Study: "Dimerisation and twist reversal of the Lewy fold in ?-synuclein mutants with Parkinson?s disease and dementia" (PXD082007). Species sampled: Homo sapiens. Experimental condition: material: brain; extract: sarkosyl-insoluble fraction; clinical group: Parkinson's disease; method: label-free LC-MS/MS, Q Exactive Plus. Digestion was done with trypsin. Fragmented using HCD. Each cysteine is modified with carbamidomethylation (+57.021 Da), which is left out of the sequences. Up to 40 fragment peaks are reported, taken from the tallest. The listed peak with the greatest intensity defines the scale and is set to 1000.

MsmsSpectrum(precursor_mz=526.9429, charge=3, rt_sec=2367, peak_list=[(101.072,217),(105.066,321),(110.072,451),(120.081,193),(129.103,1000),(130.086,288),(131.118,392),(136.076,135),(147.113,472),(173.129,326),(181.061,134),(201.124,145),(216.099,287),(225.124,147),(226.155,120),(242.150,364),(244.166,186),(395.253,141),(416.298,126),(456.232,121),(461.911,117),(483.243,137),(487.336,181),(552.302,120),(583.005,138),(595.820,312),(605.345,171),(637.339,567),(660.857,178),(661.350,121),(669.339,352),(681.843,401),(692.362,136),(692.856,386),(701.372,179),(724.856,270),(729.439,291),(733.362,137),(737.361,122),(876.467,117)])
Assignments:
101.072 imm Q
129.103 y1-H2O
130.086 y1-NH3
147.113 y1
225.124 b2-NH3
242.150 b2
416.298 y3
487.336 y4
552.302 y9²⁺
595.820 y10²⁺
637.339 y11-CH4SO²⁺
669.339 y11²⁺
701.372 y12-CH4SO²⁺
724.856 y12-NH3²⁺
729.439 y6
733.362 y12²⁺
876.467 y7
Best candidate: IQM[+15.9949]SNLM[+15.9949]NQARLK, 0.99
PTMs: oxidation on M3 and oxidation on M7
Formula: C64H115N21O21S2
Monoisotopic mass: 1577.8018 Da
Mass error: +3.2 ppm
Intensity explained: 51%
Cleavages seen: 9 of 12
From protein: V-type proton ATPase subunit E 1 (ATP6V1E1, P36543)
Protein positions: 70-82
Protein's organism: Homo sapiens
Neutral mass: 1577.807 Da
Order not fixed by the main ion series: N5-L6, N8-Q9, R11-L12